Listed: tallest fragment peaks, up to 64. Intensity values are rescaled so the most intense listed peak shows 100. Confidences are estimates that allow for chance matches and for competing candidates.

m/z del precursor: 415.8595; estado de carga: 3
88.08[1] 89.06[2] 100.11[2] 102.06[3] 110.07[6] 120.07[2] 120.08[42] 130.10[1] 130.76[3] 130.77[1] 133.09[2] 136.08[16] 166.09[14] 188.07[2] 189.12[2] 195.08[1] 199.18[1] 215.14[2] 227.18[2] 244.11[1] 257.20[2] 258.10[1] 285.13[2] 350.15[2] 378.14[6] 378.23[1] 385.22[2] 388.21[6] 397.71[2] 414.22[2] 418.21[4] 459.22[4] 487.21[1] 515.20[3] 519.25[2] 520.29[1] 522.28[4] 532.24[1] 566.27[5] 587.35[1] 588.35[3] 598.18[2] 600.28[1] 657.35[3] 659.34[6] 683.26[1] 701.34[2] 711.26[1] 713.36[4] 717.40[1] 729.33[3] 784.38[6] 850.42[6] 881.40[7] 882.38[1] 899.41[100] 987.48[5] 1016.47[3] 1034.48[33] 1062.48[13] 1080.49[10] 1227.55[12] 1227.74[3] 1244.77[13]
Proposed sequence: EEHHLRDYF [high]
PTMs: none
Elemental formula: C56H76N16O17
Precursor mass error: -0.6 ppm
Intensity explained: 62%
Neutral mass: 1244.557 Da
Residues whose order the peaks leave open: R6-D7
Fragment matches:
88.08[1](none) 89.06[2](none) 100.11[2](none) 102.06[3](a1) 110.07[6](imm. H) 120.07[2](none) 120.08[42](imm. F) 130.10[1](none) 130.76[3](none) 130.77[1](none) 133.09[2](none) 136.08[16](imm. Y) 166.09[14](y1) 188.07[2](none) 189.12[2](none) 195.08[1](none) 199.18[1](none) 215.14[2](none) 227.18[2](none) 244.11[1](none) 257.20[2](none) 258.10[1](b4-H2O^2) 285.13[2](none) 350.15[2](none) 378.14[6](b3-H2O) 378.23[1](none) 385.22[2](LRD internal) 388.21[6](none) 397.71[2](none) 414.22[2](none) 418.21[4](none) 459.22[4](b7^2) 487.21[1](none) 515.20[3](b4-H2O) 519.25[2](none) 520.29[1](none) 522.28[4](HLRD internal) 532.24[1](none) 566.27[5](none) 587.35[1](none) 588.35[3](none) 598.18[2](none) 600.28[1](y4) 657.35[3](none) 659.34[6](none) 683.26[1](none) 701.34[2](none) 711.26[1](none) 713.36[4](y5) 717.40[1](none) 729.33[3](none) 784.38[6](b6-H2O) 850.42[6](y6) 881.40[7](none) 882.38[1](none) 899.41[100](b7-H2O) 987.48[5](y7) 1016.47[3](none) 1034.48[33](none) 1062.48[13](b8-H2O) 1080.49[10](b8) 1227.55[12](none) 1227.74[3](none) 1244.77[13](none)

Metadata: The analysed material came from Homo sapiens. Recorded for this sample: material: xenograft tumor from NSG mouse; clinical group: acute myeloid leukemia; extract: MHC class I peptides. The peptides went into the measurement without being digested by a protease. Instrument | Q Exactive HF.